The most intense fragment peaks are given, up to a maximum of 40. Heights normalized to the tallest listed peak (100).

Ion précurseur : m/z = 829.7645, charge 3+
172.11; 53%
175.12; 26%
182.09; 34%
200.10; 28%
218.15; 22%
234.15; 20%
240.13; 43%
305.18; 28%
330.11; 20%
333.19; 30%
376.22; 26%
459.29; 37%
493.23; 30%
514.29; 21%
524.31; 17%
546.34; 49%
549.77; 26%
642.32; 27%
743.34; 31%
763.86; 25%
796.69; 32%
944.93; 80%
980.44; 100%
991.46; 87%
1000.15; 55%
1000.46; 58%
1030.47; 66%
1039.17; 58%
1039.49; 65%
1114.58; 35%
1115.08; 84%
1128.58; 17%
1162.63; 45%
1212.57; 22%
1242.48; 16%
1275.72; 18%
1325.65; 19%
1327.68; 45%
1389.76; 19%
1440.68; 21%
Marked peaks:
y2 218.15
y3 305.18
y4 376.22
y10++ 524.31
y11 1162.63
y12 1275.72
y13 1389.76
b6 743.34
b8++ 493.23
b9++ 549.77
b10 1212.57
b11 1325.65
b12 1440.68
y20-NH3++ 1114.58
y20-NH3++ 13C 1115.08
Rank 1: NQRESQQNLNIDKDTTLLASAK
ID confidence: probable, 90%
Elemental formula: C102H175N33O39 | Calculated mass: 2486.2725 Da | Cleavages seen: 9 of 21 | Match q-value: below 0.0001 | From protein: Hyaluronan mediated motility receptor (Hmmr, Q00547) | Residues the ladder does not order: N1-Q6, Q7-N8, K13-L18, A21-K22

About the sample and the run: The sample was obtained from Mus musculus. Recorded for this sample: material: nuclear extract; extract: GFP-trap immunoprecipitate. Cleaved with trypsin. Recorded with HCD fragmentation (instrument: Q Exactive HF-X).